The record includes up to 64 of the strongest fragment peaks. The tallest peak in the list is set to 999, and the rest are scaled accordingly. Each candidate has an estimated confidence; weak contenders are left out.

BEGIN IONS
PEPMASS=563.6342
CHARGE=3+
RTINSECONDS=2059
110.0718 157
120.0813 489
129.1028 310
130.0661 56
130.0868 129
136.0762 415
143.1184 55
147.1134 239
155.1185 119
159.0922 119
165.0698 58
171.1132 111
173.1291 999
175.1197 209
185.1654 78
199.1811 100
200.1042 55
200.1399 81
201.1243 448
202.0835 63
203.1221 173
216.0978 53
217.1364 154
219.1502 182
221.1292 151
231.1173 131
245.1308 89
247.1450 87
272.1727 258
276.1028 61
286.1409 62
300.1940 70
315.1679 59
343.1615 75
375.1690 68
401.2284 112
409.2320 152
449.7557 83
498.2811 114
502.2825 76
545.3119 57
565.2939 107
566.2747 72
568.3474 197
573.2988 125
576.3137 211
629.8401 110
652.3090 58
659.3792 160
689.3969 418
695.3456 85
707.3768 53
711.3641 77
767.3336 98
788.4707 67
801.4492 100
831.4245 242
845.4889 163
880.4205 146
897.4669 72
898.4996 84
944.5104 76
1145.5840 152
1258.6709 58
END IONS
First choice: TVVMLSNLGDHIHPR
Chance of being right: 0.99
Alternatives: nothing close
Error: -1.2 ppm | Explained intensity: 35% | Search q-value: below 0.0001 | Precursor neutral mass: 1687.881 Da | Residues whose order the peaks leave open: T1-V2, S6-N7, G9-D10, H11-I12
Ions assigned:
175.1197,y1
272.1727,y2
409.2320,y3
659.3792,y5
831.4245,y7
944.5104,y8
1145.5840,y10
573.2988,y10++
1258.6709,y11
629.8401,y11++
201.1243,b2
300.1940,b3
173.1291,a2
286.1409,int. LGD
315.1679,int. LSN
110.0718,imm. H

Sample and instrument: The protein sample was treated with trypsin for digestion. Precursors were fragmented using HCD.